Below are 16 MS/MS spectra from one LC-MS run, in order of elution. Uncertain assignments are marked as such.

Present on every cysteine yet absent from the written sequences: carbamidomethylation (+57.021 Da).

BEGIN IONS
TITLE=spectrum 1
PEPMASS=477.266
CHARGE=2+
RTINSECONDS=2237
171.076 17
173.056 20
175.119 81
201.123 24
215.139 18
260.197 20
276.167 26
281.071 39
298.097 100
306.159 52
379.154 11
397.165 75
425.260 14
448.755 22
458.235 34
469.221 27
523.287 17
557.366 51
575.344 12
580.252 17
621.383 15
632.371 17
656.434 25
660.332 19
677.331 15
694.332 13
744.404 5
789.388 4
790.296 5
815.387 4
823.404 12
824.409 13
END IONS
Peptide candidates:
  CHVPSLLK (confidence 0.90)
Chemical formula: C42H72N12O11S
Backbone bonds with an ion: 3 of 7
Protein: Complement component C7 (CO7, B5X0R1)
Assigned peaks: 260.197 [y2] | 298.097 [b2] | 379.154 [b3-H2O] | 397.165 [b3] | 557.366 [y5] | 656.434 [y6] | 694.332 [b6]

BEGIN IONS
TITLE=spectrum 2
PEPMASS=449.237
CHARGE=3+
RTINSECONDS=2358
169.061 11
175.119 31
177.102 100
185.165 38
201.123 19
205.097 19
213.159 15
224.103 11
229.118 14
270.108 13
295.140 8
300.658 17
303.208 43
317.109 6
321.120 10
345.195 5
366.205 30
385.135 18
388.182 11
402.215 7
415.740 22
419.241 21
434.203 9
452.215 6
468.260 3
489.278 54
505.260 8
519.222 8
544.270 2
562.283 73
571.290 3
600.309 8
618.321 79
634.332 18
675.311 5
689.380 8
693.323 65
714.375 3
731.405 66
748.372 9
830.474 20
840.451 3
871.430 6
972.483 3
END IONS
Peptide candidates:
  EGTDIVLEGEKR (confidence 0.90)
Chemical formula: C56H96N16O22
Backbone bonds with an ion: 5 of 11
Protein: LOW QUALITY PROTEIN: complement C3 (LOC106586139, A0A1S3PMF1)
Assigned peaks: 169.061 [b2-H2O] | 175.119 [y1] | 270.108 [b3-H2O] | 300.658 [y5-H2O^2] | 366.205 [y6^2] | 385.135 [b4-H2O] | 415.740 [y7^2] | 489.278 [y4] | 600.309 [y5-H2O] | 618.321 [y5] | 714.375 [y6-NH3] | 731.405 [y6] | 830.474 [y7]

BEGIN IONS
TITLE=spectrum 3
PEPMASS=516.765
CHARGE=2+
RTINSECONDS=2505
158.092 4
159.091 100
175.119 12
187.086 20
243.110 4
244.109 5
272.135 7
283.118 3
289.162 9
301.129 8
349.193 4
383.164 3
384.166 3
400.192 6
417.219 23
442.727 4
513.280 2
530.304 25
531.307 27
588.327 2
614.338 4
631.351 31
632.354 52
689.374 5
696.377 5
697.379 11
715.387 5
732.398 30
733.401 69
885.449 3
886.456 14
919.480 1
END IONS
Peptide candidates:
  GGWTTIQNR (confidence 0.99)
Chemical formula: C44H69N15O14
Backbone bonds with an ion: 6 of 8
Assigned peaks: 158.092 [y1-NH3] | 159.091 [imm W] | 175.119 [y1] | 243.110 [internal-QN] | 244.109 [internal-GW] | 272.135 [y2-NH3] | 283.118 [b3-H2O] | 289.162 [y2] | 301.129 [b3] | 384.166 [b4-H2O] | 400.192 [y3-NH3] | 417.219 [y3] | 513.280 [y4-NH3] | 530.304 [y4] | 631.351 [y5] | 732.398 [y6]

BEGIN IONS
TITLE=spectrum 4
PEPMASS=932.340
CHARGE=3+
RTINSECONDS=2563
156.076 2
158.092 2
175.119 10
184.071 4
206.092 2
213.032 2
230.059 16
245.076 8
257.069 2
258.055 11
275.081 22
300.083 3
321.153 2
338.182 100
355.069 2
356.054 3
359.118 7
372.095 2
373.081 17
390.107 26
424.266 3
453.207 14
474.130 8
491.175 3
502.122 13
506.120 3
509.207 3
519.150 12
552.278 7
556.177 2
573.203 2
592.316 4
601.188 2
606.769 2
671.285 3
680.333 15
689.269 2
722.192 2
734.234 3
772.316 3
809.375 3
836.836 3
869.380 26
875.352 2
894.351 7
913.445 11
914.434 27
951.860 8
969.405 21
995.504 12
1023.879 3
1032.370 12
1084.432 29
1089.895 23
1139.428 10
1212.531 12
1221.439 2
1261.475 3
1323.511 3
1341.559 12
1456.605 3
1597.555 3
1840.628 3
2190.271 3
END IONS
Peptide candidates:
  CNDEVDCDDESDEKDCEQVDYR (confidence 0.99)
Chemical formula: C106H159N31O52S3
Backbone bonds with an ion: 18 of 21
Protein: Complement component C8 alpha chain (c8a, A0A1S3LZ65)
Assigned peaks: 158.092 [y1-NH3] | 175.119 [y1] | 245.076 [internal-DE] | 257.069 [b2-H2O] | 258.055 [b2-NH3] | 275.081 [b2] | 321.153 [y2-NH3] | 338.182 [y2] | 359.118 [internal-NDE] | 372.095 [b3-H2O] | 373.081 [b3-NH3] | 390.107 [b3] | 453.207 [y3] | 502.122 [b4-NH3] | 506.120 [internal-DCDD] | 519.150 [b4] | 552.278 [y4] | 601.188 [b5-NH3] | 606.769 [y9^2] | 671.285 [y10^2] | 680.333 [y5] | 772.316 [y12^2] | 809.375 [y6] | 836.836 [y13^2] | 894.351 [y14^2] | 951.860 [y15^2] | 969.405 [y7] | 1084.432 [y8] | 1212.531 [y9] | 1341.559 [y10] | 1456.605 [y11]

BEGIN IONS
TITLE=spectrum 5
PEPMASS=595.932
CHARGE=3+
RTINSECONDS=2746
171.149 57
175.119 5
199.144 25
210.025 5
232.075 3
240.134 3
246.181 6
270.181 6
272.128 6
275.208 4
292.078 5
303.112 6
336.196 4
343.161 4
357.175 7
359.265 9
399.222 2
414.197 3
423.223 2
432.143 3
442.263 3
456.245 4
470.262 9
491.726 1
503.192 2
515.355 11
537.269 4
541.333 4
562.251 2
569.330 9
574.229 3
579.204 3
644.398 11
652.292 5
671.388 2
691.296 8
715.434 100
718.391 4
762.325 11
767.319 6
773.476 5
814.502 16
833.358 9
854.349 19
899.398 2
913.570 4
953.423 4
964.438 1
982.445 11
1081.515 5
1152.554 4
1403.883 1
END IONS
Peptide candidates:
  KMCAAEAAVSDDNFEK (confidence 0.99)
Chemical formula: C73H116N20O28S2
Backbone bonds with an ion: 9 of 15
Protein: Albumin 2 (alb2, Q03156)
Assigned peaks: 423.223 [y3] | 537.269 [y4] | 562.251 [b5] | 652.292 [y5] | 691.296 [b6] | 762.325 [b7] | 767.319 [y6] | 833.358 [b8] | 854.349 [y7] | 953.423 [y8]

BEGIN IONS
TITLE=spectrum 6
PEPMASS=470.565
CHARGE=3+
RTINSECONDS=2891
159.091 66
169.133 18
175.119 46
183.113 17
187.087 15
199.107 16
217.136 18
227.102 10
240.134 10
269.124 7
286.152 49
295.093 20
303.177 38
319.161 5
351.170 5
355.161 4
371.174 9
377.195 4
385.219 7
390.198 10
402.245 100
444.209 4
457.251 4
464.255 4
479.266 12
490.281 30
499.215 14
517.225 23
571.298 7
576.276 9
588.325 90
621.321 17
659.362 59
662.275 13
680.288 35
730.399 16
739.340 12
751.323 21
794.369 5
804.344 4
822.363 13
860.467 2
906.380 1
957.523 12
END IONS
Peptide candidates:
  KEDGSYAAWVQR (confidence 0.99)
Chemical formula: C62H92N18O20
Backbone bonds with an ion: 8 of 11
Assigned peaks: 159.091 [imm W] | 175.119 [y1] | 187.087 [b3^2] | 240.134 [b2-H2O] | 286.152 [y2-NH3] | 303.177 [y2] | 355.161 [b3-H2O] | 385.219 [y3-NH3] | 402.245 [y3] | 499.215 [b5-H2O] | 517.225 [b5] | 571.298 [y4-NH3] | 588.325 [y4] | 659.362 [y5] | 662.275 [b6-H2O] | 680.288 [b6] | 730.399 [y6] | 751.323 [b7] | 794.369 [a8] | 804.344 [b8-H2O] | 822.363 [b8]

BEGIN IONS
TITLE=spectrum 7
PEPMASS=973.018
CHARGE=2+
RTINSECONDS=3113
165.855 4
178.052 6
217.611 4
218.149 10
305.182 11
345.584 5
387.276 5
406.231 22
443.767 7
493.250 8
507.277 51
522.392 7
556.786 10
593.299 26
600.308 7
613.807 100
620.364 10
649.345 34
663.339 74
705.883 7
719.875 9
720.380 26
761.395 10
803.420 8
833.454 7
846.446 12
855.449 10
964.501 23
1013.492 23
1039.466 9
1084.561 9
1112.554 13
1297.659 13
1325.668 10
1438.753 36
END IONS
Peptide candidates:
  TAYTRPWHVNVITTSAK (confidence 0.99)
Chemical formula: C88H137N25O25
Backbone bonds with an ion: 9 of 16
Protein: C3/C5 convertase (si:ch1073-280e3.1, A0A1S3NRD5)
Assigned peaks: 218.149 [y2] | 305.182 [y3] | 406.231 [y4] | 507.277 [y5] | 556.786 [b9^2] | 593.299 [b5] | 613.807 [b10^2] | 620.364 [y6] | 663.339 [b11^2] | 719.875 [b12^2] | 761.395 [b13-H2O^2] | 855.449 [b15-H2O^2] | 964.501 [precursor-NH3^2] | 1013.492 [b8] | 1084.561 [a9] | 1112.554 [b9] | 1325.668 [b11] | 1438.753 [b12]

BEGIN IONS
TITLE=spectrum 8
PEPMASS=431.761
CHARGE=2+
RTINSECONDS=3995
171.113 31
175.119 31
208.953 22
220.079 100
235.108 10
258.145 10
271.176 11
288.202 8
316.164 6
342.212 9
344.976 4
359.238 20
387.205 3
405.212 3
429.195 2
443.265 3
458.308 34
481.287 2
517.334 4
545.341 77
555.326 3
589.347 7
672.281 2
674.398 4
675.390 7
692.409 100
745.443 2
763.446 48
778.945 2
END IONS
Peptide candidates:
  VAFSVALR (confidence 0.99)
Chemical formula: C40H67N11O10
Backbone bonds with an ion: 7 of 7
Protein: Complement C1q-like protein 2 (LOC106563105, A0A1S3KZ01)
Assigned peaks: 171.113 [b2] | 175.119 [y1] | 235.108 [internal-FS] | 258.145 [internal-SVA] | 271.176 [y2-NH3] | 288.202 [y2] | 342.212 [y3-NH3] | 359.238 [y3] | 387.205 [b4-H2O] | 405.212 [b4] | 458.308 [y4] | 545.341 [y5] | 674.398 [y6-H2O] | 692.409 [y6] | 763.446 [y7]

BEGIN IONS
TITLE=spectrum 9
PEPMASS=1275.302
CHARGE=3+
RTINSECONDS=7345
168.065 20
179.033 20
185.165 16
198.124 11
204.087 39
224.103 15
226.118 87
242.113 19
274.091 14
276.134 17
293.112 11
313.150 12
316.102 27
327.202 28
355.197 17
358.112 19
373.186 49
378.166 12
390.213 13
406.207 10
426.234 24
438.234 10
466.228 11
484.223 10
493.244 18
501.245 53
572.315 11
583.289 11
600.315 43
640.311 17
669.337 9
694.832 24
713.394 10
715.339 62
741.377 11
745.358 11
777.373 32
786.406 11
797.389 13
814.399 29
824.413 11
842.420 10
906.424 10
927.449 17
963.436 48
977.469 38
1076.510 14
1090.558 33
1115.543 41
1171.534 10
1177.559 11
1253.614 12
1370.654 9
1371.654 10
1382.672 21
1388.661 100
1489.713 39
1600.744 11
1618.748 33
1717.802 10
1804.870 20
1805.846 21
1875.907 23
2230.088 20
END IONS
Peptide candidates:
  LVPQFQVDVYIYEPSGIASVETPNTLGEHFSGMAK (confidence 0.90)
Chemical formula: C174H263N41O54S
Backbone bonds with an ion: 16 of 34
Protein: Inter-alpha-trypsin inhibitor heavy chain H2 (LOC106609267, A0A1S3SG78)
Assigned peaks: 185.165 [a2] | 224.103 [internal-PSG-H2O] | 242.113 [internal-PSG] | 313.150 [internal-TPN] | 355.197 [internal-PSGI] | 373.186 [internal-PQF] | 378.166 [internal-DVY] | 406.207 [y4] | 426.234 [internal-PNTL] | 493.244 [y5] | 501.245 [internal-PQFQ] | 600.315 [internal-PQFQV] | 640.311 [y6] | 694.832 [y13^2] | 713.394 [b6] | 715.339 [internal-PQFQVD] | 745.358 [y14^2] | 777.373 [y7] | 906.424 [y8] | 963.436 [y9] | 1076.510 [y10] | 1115.543 [y22^2] | 1171.534 [y23-NH3^2] | 1177.559 [y11] | 1370.654 [y13-H2O] | 1371.654 [y13-NH3] | 1388.661 [y13] | 1489.713 [y14] | 1600.744 [y15-H2O] | 1618.748 [y15] | 1717.802 [y16] | 1804.870 [y17] | 1875.907 [y18] | 2230.088 [y22]

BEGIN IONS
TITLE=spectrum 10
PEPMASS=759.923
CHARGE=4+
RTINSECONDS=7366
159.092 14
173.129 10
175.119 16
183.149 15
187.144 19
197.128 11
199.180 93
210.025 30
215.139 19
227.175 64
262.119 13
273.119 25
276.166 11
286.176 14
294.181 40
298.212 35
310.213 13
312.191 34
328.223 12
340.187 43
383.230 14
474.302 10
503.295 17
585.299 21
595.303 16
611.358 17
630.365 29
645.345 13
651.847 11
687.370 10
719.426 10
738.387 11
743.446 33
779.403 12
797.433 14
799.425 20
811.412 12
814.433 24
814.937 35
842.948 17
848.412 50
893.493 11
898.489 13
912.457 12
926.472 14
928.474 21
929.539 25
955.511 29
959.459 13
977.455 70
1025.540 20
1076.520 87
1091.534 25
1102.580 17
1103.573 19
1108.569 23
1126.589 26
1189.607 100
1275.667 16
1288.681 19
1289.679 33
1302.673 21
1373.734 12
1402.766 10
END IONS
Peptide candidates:
  ILTLAVEHQFVTPLTALLVESEEAKER (confidence 0.90)
Chemical formula: C137H226N34O43
Backbone bonds with an ion: 12 of 26
Assigned peaks: 175.119 [y1] | 187.144 [internal-LT-CO] | 197.128 [internal-LT-H2O] | 199.180 [a2] | 215.139 [internal-LT] | 227.175 [b2] | 286.176 [internal-TLA] | 294.181 [internal-TPL-H2O] | 298.212 [internal-ALL] | 310.213 [b3-H2O] | 312.191 [internal-TPL] | 328.223 [b3] | 383.230 [internal-PLTA] | 503.295 [y4] | 595.303 [y10^2] | 651.847 [y11^2] | 687.370 [y12^2] | 842.948 [y15^2] | 848.412 [y7] | 893.493 [y16^2] | 959.459 [y8-H2O] | 977.455 [y8] | 1076.520 [y9] | 1189.607 [y10] | 1289.679 [y23-H2O^2] | 1302.673 [y11] | 1373.734 [y12]

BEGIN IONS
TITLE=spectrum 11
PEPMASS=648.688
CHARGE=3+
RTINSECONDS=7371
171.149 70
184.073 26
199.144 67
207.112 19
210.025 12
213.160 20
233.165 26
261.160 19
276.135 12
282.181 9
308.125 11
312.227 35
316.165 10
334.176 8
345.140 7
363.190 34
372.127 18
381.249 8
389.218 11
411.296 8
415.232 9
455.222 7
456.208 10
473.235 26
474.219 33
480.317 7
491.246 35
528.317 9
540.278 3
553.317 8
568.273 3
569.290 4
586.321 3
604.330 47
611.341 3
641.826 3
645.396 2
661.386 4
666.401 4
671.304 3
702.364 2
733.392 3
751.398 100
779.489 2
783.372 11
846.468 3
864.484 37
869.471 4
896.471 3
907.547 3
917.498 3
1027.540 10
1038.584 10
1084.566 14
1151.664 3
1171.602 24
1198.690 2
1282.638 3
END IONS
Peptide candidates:
  VVLVSFQSGYIFIQTDK (confidence 0.99)
Chemical formula: C92H142N20O26
Backbone bonds with an ion: 12 of 16
Assigned peaks: 171.149 [a2] | 199.144 [b2] | 213.160 [internal-VL] | 233.165 [internal-IF-CO] | 261.160 [internal-IF] | 276.135 [internal-FQ] | 308.125 [internal-SGY] | 312.227 [b3] | 316.165 [internal-VSF-H2O] | 334.176 [internal-VSF] | 345.140 [internal-QTD] | 363.190 [y3] | 389.218 [internal-FIQ] | 411.296 [b4] | 473.235 [y4-H2O] | 474.219 [y4-NH3] | 480.317 [b5-H2O] | 491.246 [y4] | 586.321 [y5-H2O] | 604.330 [y5] | 641.826 [y11-NH3^2] | 645.396 [b6] | 733.392 [y6-H2O] | 751.398 [y6] | 846.468 [y7-H2O] | 864.484 [y7] | 917.498 [b9] | 1027.540 [y8] | 1084.566 [y9] | 1171.602 [y10] | 1282.638 [y11-NH3]

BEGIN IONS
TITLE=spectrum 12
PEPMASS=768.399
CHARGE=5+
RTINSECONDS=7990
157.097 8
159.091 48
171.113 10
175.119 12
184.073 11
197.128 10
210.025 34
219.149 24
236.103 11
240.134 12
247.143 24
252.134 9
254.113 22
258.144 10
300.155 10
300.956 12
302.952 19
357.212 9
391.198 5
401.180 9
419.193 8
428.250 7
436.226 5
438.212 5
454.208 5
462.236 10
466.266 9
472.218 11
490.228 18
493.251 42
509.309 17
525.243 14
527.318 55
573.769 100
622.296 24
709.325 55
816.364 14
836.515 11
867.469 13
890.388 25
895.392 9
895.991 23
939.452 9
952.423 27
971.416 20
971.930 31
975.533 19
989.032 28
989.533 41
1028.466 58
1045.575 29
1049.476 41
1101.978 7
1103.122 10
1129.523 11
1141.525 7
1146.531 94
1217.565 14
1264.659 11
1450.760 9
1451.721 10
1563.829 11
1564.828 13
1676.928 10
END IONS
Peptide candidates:
  AVEKVPVLLGVTNHEFGWILPSSFAPPGWSEGFNR (confidence 0.99)
Chemical formula: C181H265N45O48
Backbone bonds with an ion: 17 of 34
Assigned peaks: 157.097 [internal-GV] | 159.091 [imm W] | 171.113 [b2] | 175.119 [y1] | 197.128 [internal-VP] | 240.134 [internal-EK-H2O] | 252.134 [internal-PPG] | 258.144 [internal-EK] | 300.155 [b3] | 357.212 [internal-VEK] | 419.193 [internal-PSSF] | 428.250 [b4] | 436.226 [y3] | 438.212 [internal-PPGW] | 490.228 [internal-PSSFA] | 493.251 [y4] | 509.309 [b5-H2O] | 525.243 [y9^2] | 527.318 [b5] | 573.769 [y10^2] | 622.296 [y5] | 709.325 [y6] | 836.515 [b8] | 895.991 [b17^2] | 952.423 [y8] | 989.032 [b18^2] | 989.533 [b18^2 iso1] | 1045.575 [b19^2] | 1049.476 [y9] | 1146.531 [y10] | 1217.565 [y11]

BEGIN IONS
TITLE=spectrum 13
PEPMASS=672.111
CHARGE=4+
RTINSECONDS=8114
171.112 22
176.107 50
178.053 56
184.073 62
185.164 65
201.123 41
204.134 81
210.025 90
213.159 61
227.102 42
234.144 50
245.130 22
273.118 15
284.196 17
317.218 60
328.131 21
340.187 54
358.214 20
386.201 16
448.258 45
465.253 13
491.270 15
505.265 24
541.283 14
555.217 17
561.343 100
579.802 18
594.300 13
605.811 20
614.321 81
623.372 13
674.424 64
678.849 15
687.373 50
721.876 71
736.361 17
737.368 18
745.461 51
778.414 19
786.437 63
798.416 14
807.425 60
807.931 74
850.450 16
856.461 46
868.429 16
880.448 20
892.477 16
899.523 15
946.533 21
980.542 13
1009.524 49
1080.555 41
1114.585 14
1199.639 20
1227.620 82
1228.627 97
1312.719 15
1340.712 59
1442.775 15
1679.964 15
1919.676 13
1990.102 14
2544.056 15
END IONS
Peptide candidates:
  FTVNRPFFFAIVEGNSNAILMLGK (confidence 0.90)
Chemical formula: C126H193N31O32S
Backbone bonds with an ion: 10 of 23
Protein: Angiotensinogen (ANGT, B5X4A7)
Assigned peaks: 204.134 [y2] | 273.118 [internal-SNA] | 284.196 [internal-AIV] | 317.218 [y3] | 358.214 [internal-ILM] | 386.201 [internal-SNAI] | 448.258 [y4] | 465.253 [y9-NH3^2] | 505.265 [b8^2] | 561.343 [y5] | 605.811 [b10-NH3^2] | 614.321 [b10^2] | 674.424 [y6] | 745.461 [y7] | 946.533 [y9] | 1009.524 [b8] | 1199.639 [a10] | 1227.620 [b10] | 1228.627 [y12-H2O] | 1312.719 [a11] | 1340.712 [b11]

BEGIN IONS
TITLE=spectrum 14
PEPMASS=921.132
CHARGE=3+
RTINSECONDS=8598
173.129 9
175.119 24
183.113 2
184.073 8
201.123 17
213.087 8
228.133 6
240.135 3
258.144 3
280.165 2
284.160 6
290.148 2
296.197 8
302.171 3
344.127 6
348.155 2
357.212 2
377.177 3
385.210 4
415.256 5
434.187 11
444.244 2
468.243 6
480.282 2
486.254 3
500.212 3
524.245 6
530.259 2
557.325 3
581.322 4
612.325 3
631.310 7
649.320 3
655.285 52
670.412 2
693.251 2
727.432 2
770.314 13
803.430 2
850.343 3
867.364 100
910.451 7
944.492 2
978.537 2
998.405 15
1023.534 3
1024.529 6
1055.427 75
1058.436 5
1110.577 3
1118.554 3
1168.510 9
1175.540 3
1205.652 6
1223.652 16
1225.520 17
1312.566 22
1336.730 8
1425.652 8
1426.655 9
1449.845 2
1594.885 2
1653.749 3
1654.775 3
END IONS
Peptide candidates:
  LSITTTYSLKDILSGIGMPDMFSDR (confidence 0.99)
Chemical formula: C121H197N29O40S2
Backbone bonds with an ion: 16 of 24
Protein: Thyroxine-binding globulin (LOC106585699, A0A1S3PJY5)
Assigned peaks: 173.129 [a2] | 175.119 [y1] | 183.113 [b2-H2O] | 201.123 [b2] | 213.087 [internal-PD] | 228.133 [internal-GIG] | 240.135 [internal-LSG-H2O] | 258.144 [internal-LSG] | 284.160 [internal-SIT-H2O] | 290.148 [y2] | 296.197 [b3-H2O] | 302.171 [internal-SIT] | 344.127 [internal-MPD] | 357.212 [internal-LKD] | 377.177 [y3] | 415.256 [b4] | 434.187 [y7^2] | 444.244 [internal-SLKD] | 524.245 [y4] | 612.325 [b11^2] | 655.285 [y5] | 693.251 [internal-PDMFSD] | 770.314 [y6] | 850.343 [y7-NH3] | 867.364 [y7] | 998.405 [y8] | 1055.427 [y9] | 1110.577 [b21-H2O^2] | 1168.510 [y10] | 1223.652 [b11] | 1312.566 [y12] | 1336.730 [b12] | 1425.652 [y13] | 1426.655 [y13 iso1] | 1653.749 [y15]

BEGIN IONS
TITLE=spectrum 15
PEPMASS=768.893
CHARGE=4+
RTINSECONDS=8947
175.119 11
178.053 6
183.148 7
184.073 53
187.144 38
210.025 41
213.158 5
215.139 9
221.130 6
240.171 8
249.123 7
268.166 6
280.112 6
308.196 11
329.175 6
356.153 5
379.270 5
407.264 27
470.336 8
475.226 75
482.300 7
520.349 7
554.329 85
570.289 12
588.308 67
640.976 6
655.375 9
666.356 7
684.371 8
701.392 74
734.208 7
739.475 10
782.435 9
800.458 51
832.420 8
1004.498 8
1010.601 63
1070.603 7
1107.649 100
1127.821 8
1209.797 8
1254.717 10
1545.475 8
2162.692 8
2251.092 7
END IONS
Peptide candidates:
  TLTGNTIVFGFGGTYECFPPLVLIGNER (confidence 0.90)
Chemical formula: C141H214N34O41S
Backbone bonds with an ion: 9 of 27
Protein: Beta-2-glycoprotein 1 (APOH, C0H7U1)
Assigned peaks: 175.119 [y1] | 187.144 [a2] | 213.158 [internal-IV] | 215.139 [b2] | 308.196 [internal-PPL] | 407.264 [internal-PPLV] | 475.226 [y4] | 520.349 [internal-PPLVL] | 554.329 [y10^2] | 570.289 [b6-H2O] | 588.308 [b6] | 684.371 [y6-NH3] | 701.392 [b7] | 782.435 [b8-H2O] | 800.458 [b8] | 1010.601 [y9] | 1107.649 [y10] | 1254.717 [y11]

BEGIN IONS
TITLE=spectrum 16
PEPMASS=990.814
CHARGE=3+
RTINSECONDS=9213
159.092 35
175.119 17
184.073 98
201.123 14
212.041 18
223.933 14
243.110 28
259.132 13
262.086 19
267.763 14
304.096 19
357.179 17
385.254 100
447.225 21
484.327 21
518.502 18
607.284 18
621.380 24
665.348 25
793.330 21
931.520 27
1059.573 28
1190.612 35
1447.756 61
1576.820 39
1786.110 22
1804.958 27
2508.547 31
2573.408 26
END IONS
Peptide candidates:
  AGNMYVLGDM(ox)VNIEASVMQYFHVPLR (confidence 0.45)
  AGNM(ox)YVLGDMVNIEASVMQYFHVPLR (confidence 0.40)
Positional isomers that this scan does not fully resolve.
Assigned peaks for the leading candidate: 175.119 [y1] | 243.110 [b3] | 357.179 [internal-NIE] | 385.254 [y3] | 484.327 [y4] | 621.380 [y5] | 931.520 [y7] | 1059.573 [y8] | 1190.612 [y9] | 1447.756 [y12] | 1576.820 [y13]

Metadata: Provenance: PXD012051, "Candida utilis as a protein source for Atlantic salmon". Organism of origin: Salmo salar. Proteins were cut into peptides with trypsin. Spectra from Q Exactive.